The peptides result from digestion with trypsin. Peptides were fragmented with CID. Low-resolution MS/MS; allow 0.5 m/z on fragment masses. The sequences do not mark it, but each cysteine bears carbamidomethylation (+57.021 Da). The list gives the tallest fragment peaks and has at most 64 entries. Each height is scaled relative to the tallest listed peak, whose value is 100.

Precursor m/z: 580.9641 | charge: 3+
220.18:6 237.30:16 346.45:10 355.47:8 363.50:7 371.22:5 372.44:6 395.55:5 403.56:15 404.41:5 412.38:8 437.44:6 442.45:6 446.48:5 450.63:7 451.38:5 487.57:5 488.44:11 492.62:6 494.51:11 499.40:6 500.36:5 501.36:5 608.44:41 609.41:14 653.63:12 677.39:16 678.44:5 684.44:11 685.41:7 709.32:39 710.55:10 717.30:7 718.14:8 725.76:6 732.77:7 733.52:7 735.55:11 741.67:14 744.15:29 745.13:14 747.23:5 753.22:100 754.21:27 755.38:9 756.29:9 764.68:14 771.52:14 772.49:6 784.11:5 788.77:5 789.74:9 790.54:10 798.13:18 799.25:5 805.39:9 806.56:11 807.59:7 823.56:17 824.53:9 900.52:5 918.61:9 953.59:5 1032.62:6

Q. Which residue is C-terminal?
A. Lysine, symbol K.

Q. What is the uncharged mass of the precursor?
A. First m/z − 1.00728, then × 3: 1739.870 Da.

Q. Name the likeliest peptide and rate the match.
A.
* VHAQTFSFNTGGPHIK | firm

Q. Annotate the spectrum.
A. 237.30 [b2], 355.47 [y7++], 403.56 [y8-H2O++], 412.38 [y8++], 494.51 [y4], 608.44 [y6], 609.41 [y6 isotope], 653.63 [y12++], 684.44 [b6], 709.32 [y7], 741.67 [b14++], 744.15 [y14-H2O++], 753.22 [y14++], 771.52 [b7], 772.49 [b7 isotope], 798.13 [b15++], 806.56 [y8-NH3], 807.59 [y8-NH3 isotope], 823.56 [y8], 824.53 [y8 isotope], 900.52 [b8-H2O], 918.61 [b8], 953.59 [y9-NH3], 1032.62 [b9]

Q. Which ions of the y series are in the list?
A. y4, y6, y7, y8, y12 and y14.

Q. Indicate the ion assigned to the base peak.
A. Identity of m/z 753.22: y14++ - the last 14 residues (AQTFSFNTGGPHIK), charge 2+.

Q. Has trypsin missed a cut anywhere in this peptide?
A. No missed sites.